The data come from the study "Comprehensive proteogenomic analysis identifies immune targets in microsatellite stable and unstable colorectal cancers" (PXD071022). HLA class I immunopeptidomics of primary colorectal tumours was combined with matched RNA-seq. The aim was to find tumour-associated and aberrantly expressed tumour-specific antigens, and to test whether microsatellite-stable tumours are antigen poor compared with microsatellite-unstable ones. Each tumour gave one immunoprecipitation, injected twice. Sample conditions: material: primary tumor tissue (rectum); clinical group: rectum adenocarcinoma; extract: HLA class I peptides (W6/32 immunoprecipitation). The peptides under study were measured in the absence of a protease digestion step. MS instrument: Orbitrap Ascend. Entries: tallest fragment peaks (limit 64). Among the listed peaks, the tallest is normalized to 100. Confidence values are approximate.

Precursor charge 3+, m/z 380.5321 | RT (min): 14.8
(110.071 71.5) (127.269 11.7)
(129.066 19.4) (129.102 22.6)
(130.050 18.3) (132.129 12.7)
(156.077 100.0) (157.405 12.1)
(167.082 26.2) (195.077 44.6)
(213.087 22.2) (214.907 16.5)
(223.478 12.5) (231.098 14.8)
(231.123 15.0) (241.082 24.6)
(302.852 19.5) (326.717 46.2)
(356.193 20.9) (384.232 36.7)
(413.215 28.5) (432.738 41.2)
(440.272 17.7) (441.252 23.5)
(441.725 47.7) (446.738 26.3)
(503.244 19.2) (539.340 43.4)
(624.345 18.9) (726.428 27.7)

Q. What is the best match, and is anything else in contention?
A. EENDLVRKH, 99%

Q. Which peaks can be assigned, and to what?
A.
  110.071 H immonium
  156.077 y1
  231.098 a2
  241.082 b2-H2O
  326.717 y5^2+
  384.232 y6^2+
  432.738 y7-NH3^2+
  440.272 y3
  441.252 y7^2+
  539.340 y4

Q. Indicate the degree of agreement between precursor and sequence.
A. Against the calculated m/z of 380.5316, the error is +1.2 ppm.

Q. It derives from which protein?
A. Disco-interacting protein 2 homolog B (DIP2B, Q9P265), residues 980 to 988.